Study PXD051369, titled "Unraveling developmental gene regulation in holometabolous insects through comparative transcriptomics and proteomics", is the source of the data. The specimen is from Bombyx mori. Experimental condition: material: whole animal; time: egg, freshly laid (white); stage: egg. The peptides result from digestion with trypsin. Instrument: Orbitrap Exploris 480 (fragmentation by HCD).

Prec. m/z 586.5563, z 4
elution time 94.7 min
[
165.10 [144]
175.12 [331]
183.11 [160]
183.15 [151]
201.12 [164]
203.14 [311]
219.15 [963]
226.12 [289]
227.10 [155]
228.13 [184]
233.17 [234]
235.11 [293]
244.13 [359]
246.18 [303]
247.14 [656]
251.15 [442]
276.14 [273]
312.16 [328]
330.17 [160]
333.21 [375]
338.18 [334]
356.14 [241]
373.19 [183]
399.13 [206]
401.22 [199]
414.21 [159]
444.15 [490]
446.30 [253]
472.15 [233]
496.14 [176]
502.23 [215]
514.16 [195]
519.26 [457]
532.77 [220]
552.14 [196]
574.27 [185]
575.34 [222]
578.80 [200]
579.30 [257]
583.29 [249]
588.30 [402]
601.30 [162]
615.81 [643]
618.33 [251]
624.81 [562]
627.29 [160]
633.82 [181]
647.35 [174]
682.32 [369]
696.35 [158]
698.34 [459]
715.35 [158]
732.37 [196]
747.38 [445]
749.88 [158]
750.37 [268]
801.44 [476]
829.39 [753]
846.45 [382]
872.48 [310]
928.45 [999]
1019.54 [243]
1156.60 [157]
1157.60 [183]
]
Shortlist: {"DKFQVNLDVQHFAPEEISVK": "99%"}
Modifications: none
Matched intensity: 36%
Backbone bonds with an ion: 13 of 19
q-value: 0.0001
Precursor neutral mass: 2342.196 Da
Order not fixed by the main ion series: D1-K2, F3-Q4, D8-Q10, P14-E15, V19-K20
Annotation: 246.18 y(2), 333.21 y(3), 446.30 y(4), 575.34 y(5), 801.44 y(7), 401.22 y(7)^2, 872.48 y(8), 1019.54 y(9), 1156.60 y(10), 578.80 y(10)^2, 749.88 y(13)^2, 244.13 b(2), 519.26 b(4), 618.33 b(5), 732.37 b(6), 633.82 y(11)-H2O^2, 226.12 b(2)-H2O, 227.10 b(2)-NH3, 373.19 b(3)-H2O, 502.23 b(4)-NH3, 601.30 b(5)-NH3, 715.35 b(6)-NH3, 312.16 internal EIS-H2O, 330.17 internal EIS, 356.14 internal PEE, 579.30 y(10)^2 M+1, 750.37 y(13)^2 M+1, 1157.60 y(10) M+1